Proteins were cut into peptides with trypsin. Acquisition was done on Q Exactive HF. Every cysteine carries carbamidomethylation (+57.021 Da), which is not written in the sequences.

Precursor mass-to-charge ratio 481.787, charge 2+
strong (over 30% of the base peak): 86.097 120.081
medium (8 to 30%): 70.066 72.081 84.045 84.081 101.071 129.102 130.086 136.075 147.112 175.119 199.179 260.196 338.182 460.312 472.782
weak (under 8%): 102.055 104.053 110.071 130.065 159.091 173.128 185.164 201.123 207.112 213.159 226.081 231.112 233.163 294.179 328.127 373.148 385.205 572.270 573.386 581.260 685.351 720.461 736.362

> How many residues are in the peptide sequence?
The peptide has 8 residues.

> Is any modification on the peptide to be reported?
Nope.

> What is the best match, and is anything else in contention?
QNFLSLLK
Confidence: high, 99%

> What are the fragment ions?
84.045 = Imm-Q-NH3; 84.081 = Imm-K-NH3; 86.097 = Imm-L/I; 101.071 = a(1); 120.081 = Imm-F; 129.102 = y(1)-H2O; 130.086 = y(1)-NH3; 147.112 = y(1); 173.128 = int LS-CO; 201.123 = int LS; 226.081 = b(2)-NH3; 260.196 = y(2); 373.148 = b(3)-NH3; 460.312 = y(4); 472.782 = parent-H2O 2+; 573.386 = y(5); 720.461 = y(6)

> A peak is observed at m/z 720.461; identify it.
The ion y(6) gives the peak at m/z 720.461; it corresponds to the last 6 residues (FLSLLK), charge 1+.

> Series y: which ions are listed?
y1, y2, y4, y5 and y6.

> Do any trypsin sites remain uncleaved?
No, none.